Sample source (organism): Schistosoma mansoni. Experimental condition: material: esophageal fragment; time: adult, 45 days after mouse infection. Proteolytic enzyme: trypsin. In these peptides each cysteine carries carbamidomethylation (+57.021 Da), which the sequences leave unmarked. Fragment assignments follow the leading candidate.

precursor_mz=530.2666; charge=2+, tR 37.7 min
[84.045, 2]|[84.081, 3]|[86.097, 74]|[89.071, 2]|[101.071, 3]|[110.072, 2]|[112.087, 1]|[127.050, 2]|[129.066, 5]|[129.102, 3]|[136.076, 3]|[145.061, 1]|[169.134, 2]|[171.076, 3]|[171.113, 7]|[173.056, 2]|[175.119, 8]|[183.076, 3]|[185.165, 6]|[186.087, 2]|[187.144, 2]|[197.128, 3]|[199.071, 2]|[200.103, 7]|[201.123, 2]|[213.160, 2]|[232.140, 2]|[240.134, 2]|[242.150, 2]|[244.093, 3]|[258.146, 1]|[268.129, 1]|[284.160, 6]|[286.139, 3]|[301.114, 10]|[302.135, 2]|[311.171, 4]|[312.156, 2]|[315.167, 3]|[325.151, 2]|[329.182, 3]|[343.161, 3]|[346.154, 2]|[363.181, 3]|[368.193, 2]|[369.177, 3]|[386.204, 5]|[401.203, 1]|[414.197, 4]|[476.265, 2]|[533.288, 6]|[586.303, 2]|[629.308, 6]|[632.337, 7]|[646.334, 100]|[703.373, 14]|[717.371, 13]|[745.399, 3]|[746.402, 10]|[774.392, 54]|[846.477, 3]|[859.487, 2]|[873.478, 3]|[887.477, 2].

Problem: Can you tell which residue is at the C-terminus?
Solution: Arginine, written R.

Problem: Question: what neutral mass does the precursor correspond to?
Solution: 1058.519 Da, the result of (m/z minus 1.00728) times 2.

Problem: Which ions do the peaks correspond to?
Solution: y6 = 646.334; imm(L/I) = 86.097; y8 = 774.392; y7 = 717.371; y1 = 175.119; IG internal = 171.113; P(ox)GL internal = 284.160; y5 = 533.288; y6-NH3 = 629.308; GA internal = 129.066; a5 = 386.204; b5 = 414.197; y3 = 363.181; a4 = 315.167; GA-CO internal = 101.071; P(ox)G internal = 171.076; b4 = 343.161; b3 = 286.139; b2 = 173.056; y2 = 232.140; y9 = 887.477; y3-NH3 = 346.154; y4 = 476.265; IGA internal = 242.150; b4-H2O = 325.151; imm(R-NH3) = 112.087; a2 = 145.061; b3-H2O = 268.129; a3 = 258.146

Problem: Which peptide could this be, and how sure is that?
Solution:
1. GDIGAP(ox)GLMGR | secure